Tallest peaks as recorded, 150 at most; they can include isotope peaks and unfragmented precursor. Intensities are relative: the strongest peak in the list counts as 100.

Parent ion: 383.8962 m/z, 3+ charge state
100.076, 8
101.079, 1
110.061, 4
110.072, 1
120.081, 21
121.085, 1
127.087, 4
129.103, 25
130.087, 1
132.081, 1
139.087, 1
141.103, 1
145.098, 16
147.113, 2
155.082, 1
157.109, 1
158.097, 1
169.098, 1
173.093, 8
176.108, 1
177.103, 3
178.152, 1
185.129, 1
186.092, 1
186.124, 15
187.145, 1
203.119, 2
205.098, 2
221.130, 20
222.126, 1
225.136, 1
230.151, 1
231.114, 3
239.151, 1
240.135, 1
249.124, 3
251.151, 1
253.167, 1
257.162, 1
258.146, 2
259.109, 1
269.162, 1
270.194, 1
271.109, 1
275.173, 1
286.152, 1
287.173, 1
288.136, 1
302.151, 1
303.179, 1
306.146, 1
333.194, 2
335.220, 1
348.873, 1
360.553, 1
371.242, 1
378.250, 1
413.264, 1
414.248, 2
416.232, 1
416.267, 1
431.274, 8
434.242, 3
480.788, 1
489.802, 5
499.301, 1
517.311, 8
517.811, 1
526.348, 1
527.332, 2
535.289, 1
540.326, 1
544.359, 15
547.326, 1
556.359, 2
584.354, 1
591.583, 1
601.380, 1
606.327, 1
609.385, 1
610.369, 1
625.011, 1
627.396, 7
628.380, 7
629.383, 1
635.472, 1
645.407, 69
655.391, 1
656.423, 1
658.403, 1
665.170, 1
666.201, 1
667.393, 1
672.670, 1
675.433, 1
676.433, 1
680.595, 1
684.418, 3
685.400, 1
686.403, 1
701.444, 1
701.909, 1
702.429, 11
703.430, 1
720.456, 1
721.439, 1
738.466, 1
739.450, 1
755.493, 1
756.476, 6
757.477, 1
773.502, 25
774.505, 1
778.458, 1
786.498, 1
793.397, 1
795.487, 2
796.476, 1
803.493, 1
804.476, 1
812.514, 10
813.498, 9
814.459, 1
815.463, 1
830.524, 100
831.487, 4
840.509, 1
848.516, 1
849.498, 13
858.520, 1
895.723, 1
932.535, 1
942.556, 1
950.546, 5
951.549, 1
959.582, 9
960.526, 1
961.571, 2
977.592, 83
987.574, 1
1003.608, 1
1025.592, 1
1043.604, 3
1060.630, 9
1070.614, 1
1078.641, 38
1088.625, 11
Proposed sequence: ATFGKTIRQK, 99%
PTMs: none; Explained intensity: 81%; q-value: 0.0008; Precursor neutral mass: 1148.667 Da; Order not shown by the fragments: none
Ion assignments:
- y7, 830.524
- y8, 977.592
- y5, 645.407
- y9, 1078.641
- y1-H2O, 129.103
- y6, 773.502
- immonium F, 120.081
- TF-CO internal, 221.130
- a2, 145.098
- y4, 544.359
- GK internal, 186.124
- y7-H2O, 812.514
- y7-NH3, 813.498
- y8-H2O, 959.582
- y9-H2O, 1060.630
- y3, 431.274
- b2, 173.093
- y5-H2O, 627.396
- y5-NH3, 628.380
- y6-NH3, 756.476
- TF internal, 249.124
- FG-CO internal, 177.103
- TFGK internal, 434.242
- TF-H2O internal, 231.114
- FGK internal, 333.194
- y4-NH3, 527.332
- y1, 147.113
- FG internal, 205.098
- y3-NH3, 414.248
- y2-NH3, 258.146
- TIRQ internal, 499.301
- TIR internal, 371.242
- b2-H2O, 155.082
- y1-NH3, 130.087
- y6-H2O^2+, 378.250
- y2, 275.173
- GKT internal, 287.173
- y4-H2O, 526.348
- TFG internal, 306.146
- y2-H2O, 257.162
- b3-H2O, 302.151
- y3-H2O, 413.264
- y8-NH3^2+, 480.788
- GKT-H2O internal, 269.162
- immonium F iso1, 121.085
- y6-H2O, 755.493
- TFG-H2O internal, 288.136
- y5-NH3 iso1, 629.383
- IR internal, 270.194
- KT internal, 230.151
- y6 iso1, 774.505
- b6, 606.327
- y6-NH3 iso1, 757.477

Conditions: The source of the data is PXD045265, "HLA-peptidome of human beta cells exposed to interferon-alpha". Organism(s): Homo sapiens. Sample details: strain: ECN90 beta-cell line; material: pancreatic beta cells; treatment: interferon-alpha; fraction: even HPLC fractions pool. The spectra come from peptides that were not subjected to protease digestion. Recorded on Q Exactive HF.